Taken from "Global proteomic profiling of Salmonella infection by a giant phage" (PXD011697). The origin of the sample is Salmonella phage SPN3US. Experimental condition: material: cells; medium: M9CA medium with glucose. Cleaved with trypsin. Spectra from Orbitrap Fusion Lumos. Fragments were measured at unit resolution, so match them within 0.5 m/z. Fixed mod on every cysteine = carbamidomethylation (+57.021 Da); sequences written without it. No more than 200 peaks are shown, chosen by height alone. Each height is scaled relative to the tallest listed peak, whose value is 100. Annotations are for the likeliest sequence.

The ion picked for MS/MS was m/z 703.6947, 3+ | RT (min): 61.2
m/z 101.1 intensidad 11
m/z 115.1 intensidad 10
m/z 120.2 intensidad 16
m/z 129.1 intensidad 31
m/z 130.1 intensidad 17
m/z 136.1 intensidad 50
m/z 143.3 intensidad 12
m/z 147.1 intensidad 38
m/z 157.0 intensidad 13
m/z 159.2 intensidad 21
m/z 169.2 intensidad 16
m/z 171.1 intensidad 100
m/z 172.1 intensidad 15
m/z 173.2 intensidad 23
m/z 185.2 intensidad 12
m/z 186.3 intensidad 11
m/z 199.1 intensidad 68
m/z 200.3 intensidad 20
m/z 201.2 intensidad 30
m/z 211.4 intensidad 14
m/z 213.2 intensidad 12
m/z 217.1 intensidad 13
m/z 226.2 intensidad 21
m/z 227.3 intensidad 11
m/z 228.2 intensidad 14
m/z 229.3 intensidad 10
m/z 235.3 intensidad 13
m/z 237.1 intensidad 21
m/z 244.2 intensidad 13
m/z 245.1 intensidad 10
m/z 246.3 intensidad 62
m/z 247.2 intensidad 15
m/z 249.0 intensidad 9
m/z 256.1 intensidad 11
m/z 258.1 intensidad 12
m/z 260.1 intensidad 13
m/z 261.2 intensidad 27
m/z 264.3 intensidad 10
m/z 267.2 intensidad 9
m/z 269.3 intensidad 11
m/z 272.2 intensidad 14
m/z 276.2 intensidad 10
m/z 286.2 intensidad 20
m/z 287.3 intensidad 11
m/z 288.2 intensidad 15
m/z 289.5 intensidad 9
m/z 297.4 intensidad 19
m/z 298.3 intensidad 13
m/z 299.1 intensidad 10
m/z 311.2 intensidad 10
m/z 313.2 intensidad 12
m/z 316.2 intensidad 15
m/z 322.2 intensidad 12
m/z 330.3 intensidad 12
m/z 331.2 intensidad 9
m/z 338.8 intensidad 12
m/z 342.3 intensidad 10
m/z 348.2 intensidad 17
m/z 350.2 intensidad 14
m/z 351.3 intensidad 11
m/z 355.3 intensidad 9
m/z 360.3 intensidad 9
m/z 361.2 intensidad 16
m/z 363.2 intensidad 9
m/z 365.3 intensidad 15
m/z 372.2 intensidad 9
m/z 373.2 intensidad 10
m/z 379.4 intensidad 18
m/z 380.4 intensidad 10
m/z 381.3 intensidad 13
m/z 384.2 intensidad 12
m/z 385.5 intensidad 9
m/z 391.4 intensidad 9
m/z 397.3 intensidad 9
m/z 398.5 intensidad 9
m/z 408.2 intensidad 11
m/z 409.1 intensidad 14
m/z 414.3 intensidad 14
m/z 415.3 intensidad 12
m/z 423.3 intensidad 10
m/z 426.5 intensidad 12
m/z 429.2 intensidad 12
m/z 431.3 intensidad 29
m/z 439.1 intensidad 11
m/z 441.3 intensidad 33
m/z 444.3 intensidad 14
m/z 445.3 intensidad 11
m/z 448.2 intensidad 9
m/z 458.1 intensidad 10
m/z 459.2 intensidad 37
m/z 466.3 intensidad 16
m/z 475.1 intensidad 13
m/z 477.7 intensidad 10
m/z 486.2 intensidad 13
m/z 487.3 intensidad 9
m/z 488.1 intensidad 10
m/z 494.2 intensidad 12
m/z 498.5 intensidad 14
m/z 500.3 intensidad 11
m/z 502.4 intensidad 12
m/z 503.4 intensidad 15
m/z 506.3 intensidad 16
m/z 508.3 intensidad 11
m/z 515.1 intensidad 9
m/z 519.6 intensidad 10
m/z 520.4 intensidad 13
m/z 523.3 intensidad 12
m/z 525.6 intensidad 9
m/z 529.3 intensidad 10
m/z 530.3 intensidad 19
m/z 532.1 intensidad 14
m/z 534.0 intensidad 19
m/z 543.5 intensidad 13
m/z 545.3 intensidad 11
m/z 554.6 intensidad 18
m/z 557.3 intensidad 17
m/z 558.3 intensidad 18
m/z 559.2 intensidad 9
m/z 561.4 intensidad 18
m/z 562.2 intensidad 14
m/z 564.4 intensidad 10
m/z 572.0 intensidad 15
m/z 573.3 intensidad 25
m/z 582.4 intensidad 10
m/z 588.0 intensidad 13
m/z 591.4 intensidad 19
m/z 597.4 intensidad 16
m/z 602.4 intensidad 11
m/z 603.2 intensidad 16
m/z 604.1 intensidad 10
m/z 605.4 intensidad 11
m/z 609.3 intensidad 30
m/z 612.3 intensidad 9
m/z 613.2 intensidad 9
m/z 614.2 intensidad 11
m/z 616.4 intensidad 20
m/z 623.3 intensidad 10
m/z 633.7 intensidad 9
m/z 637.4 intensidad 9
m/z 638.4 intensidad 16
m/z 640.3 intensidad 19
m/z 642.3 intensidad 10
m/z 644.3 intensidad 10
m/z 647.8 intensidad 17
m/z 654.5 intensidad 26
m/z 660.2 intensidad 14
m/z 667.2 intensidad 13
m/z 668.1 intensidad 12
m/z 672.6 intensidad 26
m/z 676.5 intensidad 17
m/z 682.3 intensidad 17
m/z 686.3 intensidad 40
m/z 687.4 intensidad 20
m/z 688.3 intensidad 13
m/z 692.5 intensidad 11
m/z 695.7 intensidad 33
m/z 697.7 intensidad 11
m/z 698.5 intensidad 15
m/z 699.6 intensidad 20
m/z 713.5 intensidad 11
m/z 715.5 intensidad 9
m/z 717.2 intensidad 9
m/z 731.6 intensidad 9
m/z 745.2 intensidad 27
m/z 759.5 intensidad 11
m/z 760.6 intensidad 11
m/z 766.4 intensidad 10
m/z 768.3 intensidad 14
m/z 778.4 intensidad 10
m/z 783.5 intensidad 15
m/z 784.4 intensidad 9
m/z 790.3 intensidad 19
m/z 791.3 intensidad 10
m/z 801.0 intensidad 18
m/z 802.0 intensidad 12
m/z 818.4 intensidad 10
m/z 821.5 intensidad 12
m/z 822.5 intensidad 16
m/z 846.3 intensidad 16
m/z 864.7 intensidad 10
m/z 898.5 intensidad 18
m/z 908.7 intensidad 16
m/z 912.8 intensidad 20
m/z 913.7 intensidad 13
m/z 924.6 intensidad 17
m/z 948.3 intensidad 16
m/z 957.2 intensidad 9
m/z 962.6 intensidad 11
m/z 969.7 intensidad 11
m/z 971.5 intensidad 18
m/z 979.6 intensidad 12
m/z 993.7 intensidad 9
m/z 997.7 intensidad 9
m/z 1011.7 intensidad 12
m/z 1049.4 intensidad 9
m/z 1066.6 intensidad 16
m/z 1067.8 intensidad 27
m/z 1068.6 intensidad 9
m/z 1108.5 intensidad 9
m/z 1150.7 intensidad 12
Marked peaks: y1 +K 147.1 | y2 +V 246.3 | y3 +D 361.2 | y5 +SL 561.4 | y6 +H 698.5 | y8 +SL 898.5 | y9 +A 969.7 | y10 +P 1066.6 | b2 +VV 199.1 | b3 +S 286.2 | b6 +PQA 582.4 | y1-H2O 129.1 | a2 171.1
Best hit: VVSPQAM[+15.9949]ENAPASLHSLDVK - high
Modified residues: oxidation on M7 | Formula: C90H149N25O31S | Error: +2.4 ppm | Bonds covered: 11 of 19 | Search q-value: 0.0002